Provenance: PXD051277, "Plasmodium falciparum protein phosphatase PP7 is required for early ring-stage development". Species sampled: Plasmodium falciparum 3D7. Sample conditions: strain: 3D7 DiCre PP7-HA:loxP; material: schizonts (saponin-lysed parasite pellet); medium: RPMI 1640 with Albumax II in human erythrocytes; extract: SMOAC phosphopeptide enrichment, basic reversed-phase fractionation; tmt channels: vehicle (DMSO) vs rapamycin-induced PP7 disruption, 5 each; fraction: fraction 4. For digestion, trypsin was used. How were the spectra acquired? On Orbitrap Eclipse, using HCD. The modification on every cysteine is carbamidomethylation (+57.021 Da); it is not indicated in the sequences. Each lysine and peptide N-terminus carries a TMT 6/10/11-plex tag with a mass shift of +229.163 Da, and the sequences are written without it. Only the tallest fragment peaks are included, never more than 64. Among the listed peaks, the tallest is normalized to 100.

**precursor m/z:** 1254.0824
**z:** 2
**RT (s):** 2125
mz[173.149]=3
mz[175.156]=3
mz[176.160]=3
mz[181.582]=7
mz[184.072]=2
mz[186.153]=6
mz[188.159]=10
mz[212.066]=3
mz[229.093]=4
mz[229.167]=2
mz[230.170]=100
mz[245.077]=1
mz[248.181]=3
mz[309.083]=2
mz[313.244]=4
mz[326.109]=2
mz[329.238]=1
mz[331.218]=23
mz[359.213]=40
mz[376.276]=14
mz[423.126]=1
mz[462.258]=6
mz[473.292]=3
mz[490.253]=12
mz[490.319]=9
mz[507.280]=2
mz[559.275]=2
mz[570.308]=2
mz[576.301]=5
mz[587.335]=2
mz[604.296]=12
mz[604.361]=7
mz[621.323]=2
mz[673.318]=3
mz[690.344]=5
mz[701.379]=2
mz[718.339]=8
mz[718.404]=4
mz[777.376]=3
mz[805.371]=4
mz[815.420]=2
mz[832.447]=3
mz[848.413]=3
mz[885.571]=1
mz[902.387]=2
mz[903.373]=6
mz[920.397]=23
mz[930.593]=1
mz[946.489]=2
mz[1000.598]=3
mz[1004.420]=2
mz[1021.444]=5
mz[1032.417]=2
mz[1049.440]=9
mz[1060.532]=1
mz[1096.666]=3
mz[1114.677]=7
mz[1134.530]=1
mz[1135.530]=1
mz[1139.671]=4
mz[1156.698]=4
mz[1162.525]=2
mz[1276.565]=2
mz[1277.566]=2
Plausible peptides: {"EMNNSDELNGNNNNNNNK": "99%"}
PTMs: only the fixed ones; Calculated monoisotopic mass: 2506.1508 Da; Precursor mass error: -0.2 ppm; Explained intensity: 79%; Bonds covered: 16 of 17; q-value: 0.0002; Protein: Ubiquitin carboxyl-terminal hydrolase 1, putative (PF3D7_0104300, Q8I296); Location: 1688-1705; Organism: Plasmodium falciparum; Neutral mass: 2506.150 Da
Ion assignments:
mz,ion
229.093,NN internal
230.170,intact tag
245.077,DE internal
331.218,a1
359.213,b1
376.276,y1
462.258,a2
473.292,y2-NH3
490.253,b2
490.319,y2
576.301,a3
587.335,y3-NH3
604.296,b3
604.361,y3
673.318,y10(2+)
690.344,a4
701.379,y4-NH3
718.339,b4
718.404,y4
777.376,a5
805.371,b5
815.420,y5-NH3
832.447,y5
902.387,b6-H2O
903.373,b6-NH3
920.397,b6
946.489,y6
1021.444,a7
1032.417,b7-NH3
1049.440,b7
1060.532,y7
1134.530,a8
1135.530,a8 M+1
1162.525,b8
1276.565,b9
1277.566,b9 M+1